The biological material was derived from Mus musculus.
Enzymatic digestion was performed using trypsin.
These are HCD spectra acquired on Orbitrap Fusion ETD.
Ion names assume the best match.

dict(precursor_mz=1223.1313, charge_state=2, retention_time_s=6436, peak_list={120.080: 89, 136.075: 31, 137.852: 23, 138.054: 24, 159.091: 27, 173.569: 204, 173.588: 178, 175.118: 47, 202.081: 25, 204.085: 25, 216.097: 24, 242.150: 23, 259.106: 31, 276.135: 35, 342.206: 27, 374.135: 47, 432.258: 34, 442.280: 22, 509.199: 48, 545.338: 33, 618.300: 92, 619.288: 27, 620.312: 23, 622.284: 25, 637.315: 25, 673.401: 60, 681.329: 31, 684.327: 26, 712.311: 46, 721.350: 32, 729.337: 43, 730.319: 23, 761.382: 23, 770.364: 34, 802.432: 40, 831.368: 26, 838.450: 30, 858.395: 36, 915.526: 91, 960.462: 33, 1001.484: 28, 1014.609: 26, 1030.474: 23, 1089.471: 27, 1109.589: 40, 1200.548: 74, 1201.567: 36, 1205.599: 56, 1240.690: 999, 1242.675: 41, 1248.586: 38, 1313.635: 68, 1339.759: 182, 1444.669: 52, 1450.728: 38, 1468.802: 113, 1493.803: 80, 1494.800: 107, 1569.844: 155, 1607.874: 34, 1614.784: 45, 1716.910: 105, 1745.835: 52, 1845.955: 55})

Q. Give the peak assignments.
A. y11 1240.690; y12 1339.759; y14 1569.844; y13 1468.802; y15 1716.910; y8 915.526; immonium F 120.080; y6 673.401; y16 1845.955; y1 175.118; b7-NH3 712.311; b7 729.337; y7 802.432; b8-H2O 858.395; y4 432.258; y5 545.338; b10-NH3 1089.471; b3 342.206; y9 1014.609; internal SN 202.081; internal QL 242.150

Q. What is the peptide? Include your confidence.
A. LDLGSNEFTEVPEVLEQLSGLR
Confidence in the match: 99%

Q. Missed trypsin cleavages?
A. Count: 0.

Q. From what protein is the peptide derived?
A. Erbin (Erbin, Q80TH2), residues 189 to 210.